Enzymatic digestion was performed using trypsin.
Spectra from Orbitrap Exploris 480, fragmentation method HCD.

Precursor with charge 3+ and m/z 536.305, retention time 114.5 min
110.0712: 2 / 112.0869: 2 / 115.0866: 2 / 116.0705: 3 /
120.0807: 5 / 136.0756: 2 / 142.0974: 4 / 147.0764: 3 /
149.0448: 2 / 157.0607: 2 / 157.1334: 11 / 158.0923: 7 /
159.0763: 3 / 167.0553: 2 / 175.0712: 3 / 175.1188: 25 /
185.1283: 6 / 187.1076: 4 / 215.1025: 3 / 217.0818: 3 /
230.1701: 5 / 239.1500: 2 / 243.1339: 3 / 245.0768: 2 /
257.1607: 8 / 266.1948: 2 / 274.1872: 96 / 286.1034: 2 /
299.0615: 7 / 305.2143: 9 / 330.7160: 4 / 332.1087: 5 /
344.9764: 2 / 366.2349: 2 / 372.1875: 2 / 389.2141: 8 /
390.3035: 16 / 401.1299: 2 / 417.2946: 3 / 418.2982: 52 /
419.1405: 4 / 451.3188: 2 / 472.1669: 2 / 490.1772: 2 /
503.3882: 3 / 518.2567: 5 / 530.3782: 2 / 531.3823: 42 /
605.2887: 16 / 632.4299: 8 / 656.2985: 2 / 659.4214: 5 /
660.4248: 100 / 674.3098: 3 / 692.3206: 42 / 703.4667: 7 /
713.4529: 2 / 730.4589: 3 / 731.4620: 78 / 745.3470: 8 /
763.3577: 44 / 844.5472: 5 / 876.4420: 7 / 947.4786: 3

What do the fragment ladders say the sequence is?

The uncharged mass of the precursor at m/z 536.305 (3+) is 1605.893 Da.

y ions: C-terminus first, starting mass water plus a proton (19.018):
y1 175.1188: +156.1010 = R
y2 274.1872: +99.0684 = V
y3 389.2141: +115.0269 = D
y4 518.2567: +129.0426 = E
y5 605.2887: +87.0320 = S
y6 692.3206: +87.0319 = S
y7 763.3577: +71.0371 = A
y8 876.4420: +113.0843 = L/I
y9 947.4786: +71.0366 = A
Beyond the last y ion, up to the whole peptide (MH+): 659.42 = a gap that this step does not resolve

The b-ion series, read from the N-terminus, with a start of 1.007 (one proton):
b1 418.2982: +417.2909 = L/I with the terminal +304.21
b2 531.3823: +113.0841 = L/I
b3 660.4248: +129.0425 = E
b4 731.4620: +71.0372 = A
b5 844.5472: +113.0852 = L/I

Matched to [TMTpro]-ILEALASSEDVR, 1605.890 Da calc. The steps do not tell L from I, so the letters chosen there are not shown by the ladders.

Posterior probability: 0.99
Peak assignments:
- 112.0869: R-NH3 immonium
- 147.0764: int SS-CO
- 157.0607: int SS-H2O
- 157.1334: int AL-CO
- 158.0923: y1-NH3
- 159.0763: int AS
- 175.0712: int SS
- 175.1188: y1
- 185.1283: int AL
- 187.1076: int DV-CO
- 215.1025: int DV
- 217.0818: int SE
- 243.1339: int LE
- 245.0768: int ED
- 257.1607: y2-NH3
- 274.1872: y2
- 305.2143: cleaved tag
- 332.1087: int SED
- 372.1875: y3-NH3
- 389.2141: y3
- 390.3035: a1
- 418.2982: b1
- 419.1405: int SSED
- 503.3882: a2
- 518.2567: y4
- 531.3823: b2
- 605.2887: y5
- 632.4299: a3
- 660.4248: b3
- 674.3098: y6-H2O
- 692.3206: y6
- 703.4667: a4
- 713.4529: b4-H2O
- 731.4620: b4
- 745.3470: y7-H2O
- 763.3577: y7
- 844.5472: b5
- 876.4420: y8
- 947.4786: y9